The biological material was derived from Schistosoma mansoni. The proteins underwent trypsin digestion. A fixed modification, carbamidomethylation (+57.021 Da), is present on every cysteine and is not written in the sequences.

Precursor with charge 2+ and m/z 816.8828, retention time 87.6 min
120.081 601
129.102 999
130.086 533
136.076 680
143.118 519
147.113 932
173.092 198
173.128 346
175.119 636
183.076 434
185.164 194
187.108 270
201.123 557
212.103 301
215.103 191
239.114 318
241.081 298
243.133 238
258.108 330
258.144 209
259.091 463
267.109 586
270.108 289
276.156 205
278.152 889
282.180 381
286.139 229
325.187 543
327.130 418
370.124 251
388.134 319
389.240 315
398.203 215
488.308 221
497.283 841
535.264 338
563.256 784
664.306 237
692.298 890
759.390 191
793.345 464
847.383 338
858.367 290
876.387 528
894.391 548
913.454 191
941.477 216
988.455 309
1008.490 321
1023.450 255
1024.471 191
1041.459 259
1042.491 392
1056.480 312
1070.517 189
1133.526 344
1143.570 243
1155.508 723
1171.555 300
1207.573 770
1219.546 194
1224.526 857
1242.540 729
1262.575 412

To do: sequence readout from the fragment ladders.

The precursor at m/z 816.8828 with charge 2+ has a neutral mass of 1631.751 Da.

y ladder as read from the C-terminus, with water plus a proton (19.018) as the base:
y1 147.113: +128.095 = K
y2 276.156: +129.043 = E
y3 389.240: +113.084 = L/I
y4 488.308: +99.068 = V
y(n) 1133.526: +645.218 = an unresolved gap
y(n) 1262.575: +129.049 = E
From the final y ion to the full peptide (MH+): 370.18 = an unresolved gap

What the steps support is (370.18 Da)E(645.218 Da)VLEK; they leave the rest open. L is written for L/I.

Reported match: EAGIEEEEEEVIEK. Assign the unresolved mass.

370.18 = EAGI (calculated 370.185)
645.218 = EEEEE (calculated 645.213)
Total: 1631.741 Da calculated, 1631.751 Da from the precursor.

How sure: fairly confident, 90%
Ions assigned: 129.10 y1-H2O; 130.09 y1-NH3; 147.11 y1; 173.09 a2; 183.08 b2-H2O; 258.11 b3; 258.14 y2-H2O; 276.16 y2; 389.24 y3; 488.31 y4; 1133.53 y9; 1262.58 y10